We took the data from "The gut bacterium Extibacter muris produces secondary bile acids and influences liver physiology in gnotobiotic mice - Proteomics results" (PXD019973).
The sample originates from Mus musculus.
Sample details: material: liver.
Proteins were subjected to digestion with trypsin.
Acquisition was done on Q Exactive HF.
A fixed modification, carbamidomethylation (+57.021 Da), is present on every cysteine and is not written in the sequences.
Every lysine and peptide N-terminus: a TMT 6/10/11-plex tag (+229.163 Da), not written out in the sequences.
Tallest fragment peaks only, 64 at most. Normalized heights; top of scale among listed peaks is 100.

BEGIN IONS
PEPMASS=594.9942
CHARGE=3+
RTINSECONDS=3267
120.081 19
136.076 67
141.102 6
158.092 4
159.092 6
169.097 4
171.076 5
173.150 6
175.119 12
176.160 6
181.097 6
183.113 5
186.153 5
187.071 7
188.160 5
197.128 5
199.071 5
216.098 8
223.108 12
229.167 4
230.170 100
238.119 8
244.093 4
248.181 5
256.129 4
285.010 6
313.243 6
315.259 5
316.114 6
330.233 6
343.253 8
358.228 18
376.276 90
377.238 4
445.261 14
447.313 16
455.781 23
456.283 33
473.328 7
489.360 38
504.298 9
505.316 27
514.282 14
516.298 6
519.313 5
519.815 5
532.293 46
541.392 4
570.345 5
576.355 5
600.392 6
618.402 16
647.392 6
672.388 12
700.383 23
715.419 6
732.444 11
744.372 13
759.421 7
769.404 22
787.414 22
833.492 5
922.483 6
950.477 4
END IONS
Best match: QSSPASYTNELK, probability 99%
Mods: only the fixed ones
Formula: C72[13C]8H129N17[15N]2O26
Monoisotopic mass: 1781.9565 Da
Matched intensity: 65%
Organism: Mus musculus
Measured neutral mass: 1781.961 Da
Order not shown by the fragments: P4-A5
Ion assignments:
y1	376.276
y2	489.360
y3	618.402
y4	732.444
y5	833.492
b1	358.228
b2	445.261
b3	532.293
b5	700.383
b6	787.414
b7	950.477
y3-H2O	600.392
y4-NH3	715.419
b3-H2O	514.282
b6-H2O	769.404
a1	330.233
a3	504.298
a5	672.388
a6	759.421
a7	922.483
int(PA-CO)	141.102
int(PA)	169.097
int(TN)	216.098
int(SPA-H2O)	238.119
int(NE)	244.093
int(SPA)	256.129
imm. Y	136.076
cleaved tag	230.170